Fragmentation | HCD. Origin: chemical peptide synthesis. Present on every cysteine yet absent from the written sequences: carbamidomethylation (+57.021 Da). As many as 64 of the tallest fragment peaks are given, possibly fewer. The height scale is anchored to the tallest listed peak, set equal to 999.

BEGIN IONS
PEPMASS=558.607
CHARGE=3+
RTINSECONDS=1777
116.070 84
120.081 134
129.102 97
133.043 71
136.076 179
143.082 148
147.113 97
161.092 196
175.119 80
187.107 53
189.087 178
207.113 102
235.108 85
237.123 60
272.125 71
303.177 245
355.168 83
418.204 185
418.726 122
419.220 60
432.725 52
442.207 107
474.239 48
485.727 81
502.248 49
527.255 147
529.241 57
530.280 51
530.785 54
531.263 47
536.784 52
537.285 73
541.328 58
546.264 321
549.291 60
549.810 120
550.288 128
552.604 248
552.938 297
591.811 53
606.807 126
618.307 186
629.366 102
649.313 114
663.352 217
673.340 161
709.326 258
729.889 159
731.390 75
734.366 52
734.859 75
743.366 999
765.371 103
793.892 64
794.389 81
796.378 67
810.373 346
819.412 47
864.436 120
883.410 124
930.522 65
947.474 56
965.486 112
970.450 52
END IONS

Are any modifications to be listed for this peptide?
The answer is no.

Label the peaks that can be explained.
120.081 imm(F) | 133.043 imm(C(cam)) | 136.076 imm(Y) | 161.092 a2 | 175.119 y1 | 189.087 b2 | 303.177 y2 | 355.168 y5²⁺ | 418.204 y3 | 432.725 b7²⁺ | 474.239 b8-H2O²⁺ | 529.241 y4-NH3 | 546.264 y4 | 552.604 p-H2O³⁺ | 552.938 p-H2O³⁺ 13C | 606.807 y9²⁺ | 618.307 b5 | 663.352 y10²⁺ | 709.326 y5 | 734.366 y11-H2O²⁺ | 734.859 y11-NH3²⁺ | 743.366 y11²⁺ | 765.371 b6 | 793.892 y12²⁺ | 794.389 y12²⁺ 13C | 810.373 y6 | 864.436 b7 | 947.474 b8-H2O | 965.486 b8

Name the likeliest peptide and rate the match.
#1 STCIRFVTYQDQR 0.99

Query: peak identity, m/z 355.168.
m/z 355.168 represents y5²⁺, namely the last 5 residues (YQDQR), charge 2+.